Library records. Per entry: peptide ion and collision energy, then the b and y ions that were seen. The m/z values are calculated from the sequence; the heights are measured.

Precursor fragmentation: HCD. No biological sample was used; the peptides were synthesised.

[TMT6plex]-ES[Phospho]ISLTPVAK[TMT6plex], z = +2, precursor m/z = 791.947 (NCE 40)
359.21	47	b1
376.28	71	y1
447.31	58	y2
526.21	5	b2
546.38	7	y3
643.43	100	y4
744.48	21	y5
857.57	6	y6
944.60	13	y7
1057.68	5	y8

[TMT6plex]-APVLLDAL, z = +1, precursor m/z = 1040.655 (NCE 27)
301.21	42	b1
398.26	3	b2
431.25	2	y4
497.33	29	b3
544.33	3	y5
610.41	49	b4
723.50	50	b5
740.46	40	y7
838.52	100	b6
909.56	40	b7

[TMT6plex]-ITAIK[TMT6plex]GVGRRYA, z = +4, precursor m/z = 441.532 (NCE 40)
253.12	4	y2
283.16	1	y4²⁺
311.67	2	y5²⁺
343.25	28	b1
389.72	4	y7²⁺
409.22	7	y3
416.93	2	y9³⁺
440.61	3	y10³⁺
444.30	50	b2
452.30	6	b9³⁺
474.29	13	y11³⁺
493.34	15	b5²⁺
504.34	2	b10³⁺
515.34	100	b3
521.85	30	b6²⁺
568.35	5	y8²⁺
571.39	2	b7²⁺
599.90	2	b8²⁺
622.34	2	y5
624.89	4	y9²⁺
628.42	11	b4
660.41	5	y10²⁺
677.95	2	b9²⁺
710.93	11	y11²⁺
778.43	3	y7

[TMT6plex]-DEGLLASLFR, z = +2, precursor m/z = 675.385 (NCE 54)
175.12	88	y1
322.19	14	y2
345.20	66	b1
435.27	4	y3
474.24	43	b2
522.30	3	y4
531.26	100	b3
593.34	2	y5
644.35	83	b4
706.42	2	y6
757.43	23	b5
828.47	6	b6
876.53	2	y8
1005.57	2	y9

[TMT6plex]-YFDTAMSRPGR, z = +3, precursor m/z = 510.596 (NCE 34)
175.12	21	y1
329.19	38	y3
393.23	17	b1
438.23	100	y8²⁺
540.30	12	b2
569.28	8	y10²⁺
572.33	4	y5
601.30	8	b8²⁺
655.33	75	b3
678.33	8	b10²⁺
703.37	4	y6
756.38	21	b4
827.41	17	b5

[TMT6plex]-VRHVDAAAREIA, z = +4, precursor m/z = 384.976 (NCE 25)
279.50	18	b5³⁺
303.18	5	b6³⁺
311.70	4	b3²⁺
361.24	2	b4²⁺
402.57	12	b9³⁺
418.75	40	b5²⁺
445.59	100	b10³⁺
454.27	42	b6²⁺
483.28	34	b11³⁺
488.28	5	y4
489.79	9	b7²⁺
525.31	1	b8²⁺
559.32	16	y5
630.36	4	y6
701.39	2	y7